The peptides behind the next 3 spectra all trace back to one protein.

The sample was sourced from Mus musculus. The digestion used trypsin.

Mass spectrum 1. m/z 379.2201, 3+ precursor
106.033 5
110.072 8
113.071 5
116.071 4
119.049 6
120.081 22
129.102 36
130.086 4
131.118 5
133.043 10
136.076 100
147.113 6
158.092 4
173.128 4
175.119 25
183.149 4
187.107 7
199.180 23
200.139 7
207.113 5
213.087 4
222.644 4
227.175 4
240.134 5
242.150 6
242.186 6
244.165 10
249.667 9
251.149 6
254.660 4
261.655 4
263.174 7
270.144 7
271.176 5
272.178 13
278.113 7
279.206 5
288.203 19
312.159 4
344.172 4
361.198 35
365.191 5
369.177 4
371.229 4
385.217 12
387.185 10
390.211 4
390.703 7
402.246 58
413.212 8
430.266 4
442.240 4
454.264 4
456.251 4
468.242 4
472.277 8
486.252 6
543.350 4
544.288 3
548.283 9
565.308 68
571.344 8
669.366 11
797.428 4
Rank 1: LKETVYNLR (prob. 98%)
Peak assignments: 175.12: y1 | 288.20: y2 | 402.25: y3 | 565.31: y4 | 242.19: b2 | 371.23: b3 | 472.28: b4 | 571.34: b5 | 158.09: y1-NH3 | 271.18: y2-NH3 | 385.22: y3-NH3 | 548.28: y4-NH3 | 454.26: b4-H2O | 543.35: a5 | 278.11: internal YN | 136.08: immonium Y

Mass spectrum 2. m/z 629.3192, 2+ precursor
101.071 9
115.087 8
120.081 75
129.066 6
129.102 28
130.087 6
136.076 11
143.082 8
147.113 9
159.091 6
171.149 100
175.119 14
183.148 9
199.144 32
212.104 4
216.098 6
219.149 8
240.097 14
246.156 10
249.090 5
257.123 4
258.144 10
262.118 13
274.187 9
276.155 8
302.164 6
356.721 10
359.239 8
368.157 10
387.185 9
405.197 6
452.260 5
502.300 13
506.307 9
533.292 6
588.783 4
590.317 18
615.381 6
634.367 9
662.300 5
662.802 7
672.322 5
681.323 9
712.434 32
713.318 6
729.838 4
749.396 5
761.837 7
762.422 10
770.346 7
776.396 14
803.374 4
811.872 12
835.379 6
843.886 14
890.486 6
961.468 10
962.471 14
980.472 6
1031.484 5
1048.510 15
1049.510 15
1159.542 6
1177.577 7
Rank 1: (pyro)-QQQQQQFLAR (prob. 99%)
Peak assignments: 175.12: y1 | 246.16: y2 | 359.24: y3 | 506.31: y4 | 634.37: y5 | 762.42: y6 | 890.49: y7 | 240.10: b2 | 368.16: b3 | 212.10: a2 | 101.07: immonium Q | 120.08: immonium F
Further peaks fit a co-eluting peptide: VVFNTM(ox)QSGQWGKEEK (3+), giving 147.11: y1 | 199.14: b2 | 276.16: y2 | 405.20: y3 | 533.29: y4 | 590.32: y5 | 776.40: y6 | 961.47: y8 | 1048.51: y9

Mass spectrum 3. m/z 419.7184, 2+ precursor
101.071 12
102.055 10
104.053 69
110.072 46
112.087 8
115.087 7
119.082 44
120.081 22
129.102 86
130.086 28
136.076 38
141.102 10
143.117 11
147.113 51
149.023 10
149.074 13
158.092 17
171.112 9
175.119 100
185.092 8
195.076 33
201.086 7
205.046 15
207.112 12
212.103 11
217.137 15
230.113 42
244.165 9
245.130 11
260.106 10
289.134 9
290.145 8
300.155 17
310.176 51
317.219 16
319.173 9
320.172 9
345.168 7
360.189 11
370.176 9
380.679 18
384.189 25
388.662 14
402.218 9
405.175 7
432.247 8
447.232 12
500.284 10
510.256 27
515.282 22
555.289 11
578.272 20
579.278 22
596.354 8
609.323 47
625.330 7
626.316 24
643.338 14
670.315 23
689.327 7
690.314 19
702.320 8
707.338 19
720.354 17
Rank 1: TQVAEYK (prob. 99%)
Peak assignments: 147.11: y1 | 310.18: y2 | 510.26: y4 | 609.32: y5 | 230.11: b2 | 129.10: y1-H2O | 130.09: y1-NH3 | 720.35: y6-NH3 | 360.19: y6-H2O++ | 212.10: b2-H2O | 300.16: internal VAE | 101.07: immonium Q | 102.06: immonium E | 136.08: immonium Y

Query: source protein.
Golgi integral membrane protein 4 (Golim4, Q8BXA1).

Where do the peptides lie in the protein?
LKETVYNLR (171-179), TQVAEYK (201-207), QQQQQQFLAR (409-418).

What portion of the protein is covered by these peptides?
They account for 26 of the protein's 655 residues (4%).